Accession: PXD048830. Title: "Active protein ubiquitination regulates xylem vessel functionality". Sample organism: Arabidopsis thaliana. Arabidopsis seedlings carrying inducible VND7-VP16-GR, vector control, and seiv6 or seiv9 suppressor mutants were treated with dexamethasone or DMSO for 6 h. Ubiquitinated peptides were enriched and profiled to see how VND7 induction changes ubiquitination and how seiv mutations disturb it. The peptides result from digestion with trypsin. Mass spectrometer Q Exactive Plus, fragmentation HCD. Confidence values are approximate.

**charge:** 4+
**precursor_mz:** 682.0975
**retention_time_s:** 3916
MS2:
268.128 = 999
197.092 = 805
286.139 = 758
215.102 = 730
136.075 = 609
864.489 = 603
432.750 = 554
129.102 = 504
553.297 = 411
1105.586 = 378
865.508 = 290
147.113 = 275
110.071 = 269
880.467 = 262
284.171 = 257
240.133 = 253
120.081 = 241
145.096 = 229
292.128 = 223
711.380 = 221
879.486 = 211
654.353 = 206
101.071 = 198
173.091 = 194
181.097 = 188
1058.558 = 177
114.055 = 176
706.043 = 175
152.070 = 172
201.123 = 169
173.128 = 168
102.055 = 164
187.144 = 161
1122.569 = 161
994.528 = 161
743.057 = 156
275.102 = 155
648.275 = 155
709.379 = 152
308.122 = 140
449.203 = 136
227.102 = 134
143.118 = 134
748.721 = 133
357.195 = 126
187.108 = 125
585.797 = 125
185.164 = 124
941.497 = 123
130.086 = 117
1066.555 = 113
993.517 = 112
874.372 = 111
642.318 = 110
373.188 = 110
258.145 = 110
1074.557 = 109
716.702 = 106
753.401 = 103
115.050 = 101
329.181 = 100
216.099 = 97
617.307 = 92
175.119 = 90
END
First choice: (+42.01)-MATAYQPM(+15.99)KPGKAGLEEPLEQIHK
Confidence in the match: low, 55%
Close rivals: (+42.01)-M(+15.99)ATAYQPMKPGKAGLEEPLEQIHK - very low, 30%
Too few site-determining ions to place the modification firmly.
Neutral mass: 2724.361 Da
Matched peaks, taking the likeliest candidate: 101.07 = imm. Q, 102.06 = imm. E, 110.07 = imm. H, 129.10 = y1-H2O, 130.09 = y1-NH3, 136.08 = imm. Y, 147.11 = y1, 284.17 = y2, 373.19 = internal PM(+15.99)K, 432.75 = y7 2+, 654.35 = y5, 864.49 = y7, 993.52 = y8, 1122.57 = y9